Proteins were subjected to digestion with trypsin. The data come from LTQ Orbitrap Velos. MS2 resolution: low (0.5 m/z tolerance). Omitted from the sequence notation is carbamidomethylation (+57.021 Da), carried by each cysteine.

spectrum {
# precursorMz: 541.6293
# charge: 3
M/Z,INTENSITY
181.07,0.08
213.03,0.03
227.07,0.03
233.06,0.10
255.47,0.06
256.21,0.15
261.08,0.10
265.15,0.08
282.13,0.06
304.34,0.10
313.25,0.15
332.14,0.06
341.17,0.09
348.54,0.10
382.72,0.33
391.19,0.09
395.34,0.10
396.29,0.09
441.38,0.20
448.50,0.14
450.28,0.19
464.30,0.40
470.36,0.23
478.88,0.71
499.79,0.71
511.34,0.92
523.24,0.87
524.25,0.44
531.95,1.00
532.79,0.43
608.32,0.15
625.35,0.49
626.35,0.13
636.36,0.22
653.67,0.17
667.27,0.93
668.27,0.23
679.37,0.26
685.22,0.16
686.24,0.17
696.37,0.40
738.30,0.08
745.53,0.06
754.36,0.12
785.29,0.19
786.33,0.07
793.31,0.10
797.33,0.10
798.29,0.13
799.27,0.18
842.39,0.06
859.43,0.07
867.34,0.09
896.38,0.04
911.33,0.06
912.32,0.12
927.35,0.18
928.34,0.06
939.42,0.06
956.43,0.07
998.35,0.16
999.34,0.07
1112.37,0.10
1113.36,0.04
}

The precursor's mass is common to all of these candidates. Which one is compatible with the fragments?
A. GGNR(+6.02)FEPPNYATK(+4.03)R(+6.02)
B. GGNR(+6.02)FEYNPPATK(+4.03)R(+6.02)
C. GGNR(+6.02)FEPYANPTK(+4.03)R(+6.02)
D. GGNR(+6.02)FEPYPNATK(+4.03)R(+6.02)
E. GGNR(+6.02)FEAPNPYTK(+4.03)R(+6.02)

Choice C, GGNR(+6.02)FEPYANPTK(+4.03)R(+6.02). Matched b and y ions per candidate: 8 for A, 8 for B, 18 for C, 12 for D and 8 for E.

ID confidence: near certain, 99%
Peak identities: 667.27 b6, 511.34 y4, 478.88 y8++, 499.79 b9++, 625.35 y5, 696.37 y6, 464.30 b8++, 382.72 b7++, 679.37 y6-NH3, 668.27 b6 isotope, 927.35 b8, 998.35 b9, 256.21 y4++, 313.25 y2, 626.35 y5 isotope, 1112.37 b10, 391.19 b4, 181.07 y1, 999.34 b9 isotope, 956.43 y8, 859.43 y7, 928.34 b8 isotope, 842.39 y7-NH3, 939.42 y8-NH3, 1113.36 b10 isotope